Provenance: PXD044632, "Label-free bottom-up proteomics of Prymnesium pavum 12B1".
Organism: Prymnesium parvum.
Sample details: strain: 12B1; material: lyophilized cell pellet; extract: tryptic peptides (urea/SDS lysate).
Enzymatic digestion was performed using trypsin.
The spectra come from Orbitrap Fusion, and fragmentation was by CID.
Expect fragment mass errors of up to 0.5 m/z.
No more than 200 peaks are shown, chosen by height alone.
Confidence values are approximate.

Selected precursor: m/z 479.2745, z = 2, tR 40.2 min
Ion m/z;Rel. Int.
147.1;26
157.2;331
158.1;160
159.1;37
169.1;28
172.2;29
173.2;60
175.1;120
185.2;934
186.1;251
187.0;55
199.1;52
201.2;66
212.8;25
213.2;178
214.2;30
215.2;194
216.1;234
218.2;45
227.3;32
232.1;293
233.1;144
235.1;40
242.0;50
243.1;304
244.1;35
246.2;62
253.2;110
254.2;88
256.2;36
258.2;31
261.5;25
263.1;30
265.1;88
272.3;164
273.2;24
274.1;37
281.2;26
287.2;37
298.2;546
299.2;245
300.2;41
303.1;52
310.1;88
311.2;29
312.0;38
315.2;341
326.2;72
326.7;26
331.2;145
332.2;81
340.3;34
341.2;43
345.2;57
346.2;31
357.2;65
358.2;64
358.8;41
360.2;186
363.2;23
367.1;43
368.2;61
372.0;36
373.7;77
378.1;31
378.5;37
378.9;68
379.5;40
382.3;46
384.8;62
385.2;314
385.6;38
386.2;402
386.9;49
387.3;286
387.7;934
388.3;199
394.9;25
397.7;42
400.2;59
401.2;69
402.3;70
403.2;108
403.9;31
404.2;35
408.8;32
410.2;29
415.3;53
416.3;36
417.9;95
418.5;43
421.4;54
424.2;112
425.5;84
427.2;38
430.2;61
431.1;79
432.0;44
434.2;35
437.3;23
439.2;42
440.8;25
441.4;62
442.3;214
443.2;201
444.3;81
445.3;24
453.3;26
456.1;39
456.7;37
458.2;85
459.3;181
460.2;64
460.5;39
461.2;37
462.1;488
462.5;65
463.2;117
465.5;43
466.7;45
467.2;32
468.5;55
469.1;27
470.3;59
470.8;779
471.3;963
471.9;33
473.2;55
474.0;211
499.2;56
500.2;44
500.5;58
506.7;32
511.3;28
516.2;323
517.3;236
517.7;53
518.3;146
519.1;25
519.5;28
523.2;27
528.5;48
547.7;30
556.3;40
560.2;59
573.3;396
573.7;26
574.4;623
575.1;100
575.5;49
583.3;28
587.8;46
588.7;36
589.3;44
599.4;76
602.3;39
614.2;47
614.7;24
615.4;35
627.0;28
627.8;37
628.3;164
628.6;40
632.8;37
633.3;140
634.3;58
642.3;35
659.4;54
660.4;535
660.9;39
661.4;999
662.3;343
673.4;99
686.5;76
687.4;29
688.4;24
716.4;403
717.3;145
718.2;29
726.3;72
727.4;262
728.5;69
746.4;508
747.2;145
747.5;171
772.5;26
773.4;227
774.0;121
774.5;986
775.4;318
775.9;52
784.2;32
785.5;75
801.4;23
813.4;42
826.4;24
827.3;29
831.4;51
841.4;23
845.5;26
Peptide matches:
#1 AILSGGGAVGR [0.99]
Calculated monoisotopic mass: 956.5403 Da | Mass error: -6.1 ppm | Bond coverage: 9 of 10 | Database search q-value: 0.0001 | Observed mass: 956.534 Da
Ions assigned:
* 157.2 = a2
* 175.1 = y1
* 185.2 = b2
* 215.2 = y2-17
* 232.1 = y2
* 298.2 = b3
* 331.2 = y3
* 385.2 = b4
* 402.3 = y4
* 424.2 = b5-18
* 442.3 = b5
* 459.3 = y5
* 460.2 = y5+i
* 516.2 = y6
* 573.3 = y7
* 660.4 = y8
* 773.4 = y9